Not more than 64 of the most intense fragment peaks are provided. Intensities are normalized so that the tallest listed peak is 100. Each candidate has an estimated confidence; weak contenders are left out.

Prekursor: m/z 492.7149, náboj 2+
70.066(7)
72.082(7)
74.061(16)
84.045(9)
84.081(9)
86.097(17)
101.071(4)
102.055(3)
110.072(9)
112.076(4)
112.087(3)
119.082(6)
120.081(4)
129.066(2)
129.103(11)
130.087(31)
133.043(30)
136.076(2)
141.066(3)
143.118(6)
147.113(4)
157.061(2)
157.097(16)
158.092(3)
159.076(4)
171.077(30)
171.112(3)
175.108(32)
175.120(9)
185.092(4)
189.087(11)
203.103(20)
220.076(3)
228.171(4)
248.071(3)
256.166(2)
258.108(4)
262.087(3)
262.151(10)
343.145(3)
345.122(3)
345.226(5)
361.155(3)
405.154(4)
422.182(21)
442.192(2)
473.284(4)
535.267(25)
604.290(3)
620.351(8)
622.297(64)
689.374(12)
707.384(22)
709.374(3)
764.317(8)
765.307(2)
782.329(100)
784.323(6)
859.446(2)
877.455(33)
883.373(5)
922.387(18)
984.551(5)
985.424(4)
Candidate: TTC[+57.0215]SLC[+57.0215]SR, probability 99%
Mods: carbamidomethylation on C3 and carbamidomethylation on C6; Elemental formula: C36H65N13O15S2; Matched intensity: 55%; Backbone bonds with an ion: 7 of 7; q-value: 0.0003; Observed mass: 983.415 Da; Stretches of unproven order: none
Identified fragments: a1 = 74.061, imm. L/I = 86.097, imm. R-NH3 = 112.087, imm. C(cam) = 133.043, y1-NH3 = 158.092, a2 = 175.108, y1 = 175.120, b2-H2O = 185.092, b2 = 203.103, int C[+57.0215]S-CO = 220.076, int C[+57.0215]S = 248.071, int TC[+57.0215] = 262.087, y2 = 262.151, int C[+57.0215]SL-H2O = 343.145, b3-H2O = 345.122, int C[+57.0215]SL = 361.155, y3-NH3 = 405.154, y3 = 422.182, y7^2+ = 442.192, y4 = 535.267, y5-H2O = 604.290, y5 = 622.297, y6-H2O = 764.317, y6-NH3 = 765.307, y6 = 782.329, y7 = 883.373

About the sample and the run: Taxonomy: Enterobacter cloacae. Sample details: strain: ATCC 23355; material: cell lysate; extract: streptavidin enrichment of click-labelled proteins. Protease used: trypsin. What were the spectra measured on? Q Exactive Plus. Peaks come from MaxQuant's processed lists, in which most multiply charged fragments are given as 1+.